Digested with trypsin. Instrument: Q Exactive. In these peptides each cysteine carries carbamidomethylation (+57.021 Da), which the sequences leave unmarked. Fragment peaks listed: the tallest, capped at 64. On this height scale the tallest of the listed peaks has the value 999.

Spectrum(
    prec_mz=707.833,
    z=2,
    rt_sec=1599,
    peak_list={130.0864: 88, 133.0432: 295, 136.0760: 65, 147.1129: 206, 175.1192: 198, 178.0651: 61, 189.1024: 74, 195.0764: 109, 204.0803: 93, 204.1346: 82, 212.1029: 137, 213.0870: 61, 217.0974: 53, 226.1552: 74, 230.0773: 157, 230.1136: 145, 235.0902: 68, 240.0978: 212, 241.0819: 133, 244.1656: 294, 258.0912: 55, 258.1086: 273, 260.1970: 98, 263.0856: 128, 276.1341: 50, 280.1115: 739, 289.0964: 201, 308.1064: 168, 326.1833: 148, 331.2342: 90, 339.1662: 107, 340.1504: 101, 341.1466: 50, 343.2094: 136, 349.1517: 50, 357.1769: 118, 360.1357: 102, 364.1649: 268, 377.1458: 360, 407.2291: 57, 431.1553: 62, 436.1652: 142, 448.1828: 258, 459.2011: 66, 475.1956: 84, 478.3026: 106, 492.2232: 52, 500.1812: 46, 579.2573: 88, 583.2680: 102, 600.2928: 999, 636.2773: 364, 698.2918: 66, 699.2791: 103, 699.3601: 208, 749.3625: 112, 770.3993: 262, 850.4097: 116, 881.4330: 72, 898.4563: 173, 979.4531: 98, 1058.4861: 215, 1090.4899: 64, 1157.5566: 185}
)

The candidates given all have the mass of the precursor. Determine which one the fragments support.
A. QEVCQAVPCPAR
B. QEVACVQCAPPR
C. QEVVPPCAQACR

A = QEVCQAVPCPAR. Matches (b and y ions) = 10 for A, 6 for B and 6 for C.

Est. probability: 99%
Fragment ions: imm C(cam) = 133.0432; y1 = 175.1192; a2 = 230.1136; b2-H2O = 240.0978; b2-NH3 = 241.0819; int. PC = 258.0912; b2 = 258.1086; int. CQ = 289.0964; y3-NH3 = 326.1833; b3-H2O = 339.1662; b3-NH3 = 340.1504; y3 = 343.2094; b3 = 357.1769; int. CQA = 360.1357; int. VCQA = 459.2011; b4-NH3 = 500.1812; y5-NH3 = 583.2680; y5 = 600.2928; b6-H2O = 698.2918; b6-NH3 = 699.2791; y6 = 699.3601; y7 = 770.3993; y8-NH3 = 881.4330; y8 = 898.4563; y9 = 1058.4861; y10 = 1157.5566